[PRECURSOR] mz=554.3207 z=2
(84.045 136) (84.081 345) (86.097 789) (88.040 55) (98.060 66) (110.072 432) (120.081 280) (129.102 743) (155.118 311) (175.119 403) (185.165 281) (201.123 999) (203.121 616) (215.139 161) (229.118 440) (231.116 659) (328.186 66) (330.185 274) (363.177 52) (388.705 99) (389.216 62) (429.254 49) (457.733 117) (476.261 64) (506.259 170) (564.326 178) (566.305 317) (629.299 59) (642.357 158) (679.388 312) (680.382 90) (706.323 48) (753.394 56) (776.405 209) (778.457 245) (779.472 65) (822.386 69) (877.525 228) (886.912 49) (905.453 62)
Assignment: VMVVLGPHAGK, high
Chemical formula: C50H86N14O12S
Mass error: -0.2 ppm
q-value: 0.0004
Protein: G-patch domain and KOW motifs-containing protein (Gpkow, Q56A08)
Protein positions: 434-444
Organism: Mus musculus
Explained peaks:
imm. L/I: 86.097
y1-H2O: 129.102
b2: 231.116
a2: 203.121
imm. H: 110.072
imm. K-NH3: 84.081
y6: 566.305
y7: 679.388
b3: 330.185
y8: 778.457
y9: 877.525
int. GPHA: 363.177
b4: 429.254

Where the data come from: The sample analysed here came from Mus musculus. Sample details: material: nuclear extract; extract: GFP-trap immunoprecipitate. The proteins had been digested by trypsin. Instrument: Q Exactive HF-X; fragmentation: HCD.